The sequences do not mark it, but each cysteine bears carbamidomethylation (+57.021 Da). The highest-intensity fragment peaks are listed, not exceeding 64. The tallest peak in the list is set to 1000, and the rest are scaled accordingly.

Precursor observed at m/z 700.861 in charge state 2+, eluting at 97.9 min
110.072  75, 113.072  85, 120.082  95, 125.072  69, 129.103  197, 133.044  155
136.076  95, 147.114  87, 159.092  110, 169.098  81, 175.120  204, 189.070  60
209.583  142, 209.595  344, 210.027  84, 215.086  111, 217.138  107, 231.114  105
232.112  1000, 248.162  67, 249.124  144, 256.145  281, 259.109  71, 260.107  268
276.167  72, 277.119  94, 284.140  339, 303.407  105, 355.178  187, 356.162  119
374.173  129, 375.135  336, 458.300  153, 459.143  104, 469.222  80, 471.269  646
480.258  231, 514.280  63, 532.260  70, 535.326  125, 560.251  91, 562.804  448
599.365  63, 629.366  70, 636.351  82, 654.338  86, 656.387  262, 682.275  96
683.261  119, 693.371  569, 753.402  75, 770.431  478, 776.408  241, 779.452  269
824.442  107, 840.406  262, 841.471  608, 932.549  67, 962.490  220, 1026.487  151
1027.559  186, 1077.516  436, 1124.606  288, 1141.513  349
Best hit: (+27.99)-FTPWANGKPAQR [strong, 85%]; alternatively another sequence or form [very weak, 15%]
Chemical formula: C64H93N19O17 | Calculated monoisotopic mass: 1399.6997 Da | Source protein: Protein stunted (sun, Q9VXN2) | Protein positions: 44-55 | Species: Drosophila melanogaster | Measured neutral mass: 1399.707 Da
Fragment ions: y1 (175.120); y4 (471.269); y5 (599.365); y6 (656.387); y7 (770.431); y8 (841.471); y9(2+) (514.280); y10 (1124.606); y10(2+) (562.804); b2 (277.119); b3 (374.173); b4 (560.251); y7-17 (753.402); y8-17 (824.442); b2-18 (259.109); b3-18 (356.162); a2 (249.124); a4 (532.260); int PWA (355.178); int PWAN (469.222); int PWANGK (654.338); imm(F) (120.082); imm(W) (159.092)

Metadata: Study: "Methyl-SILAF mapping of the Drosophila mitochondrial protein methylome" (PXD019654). The sample under study is from Drosophila melanogaster. Digested with trypsin. Fragmentation was carried out by HCD.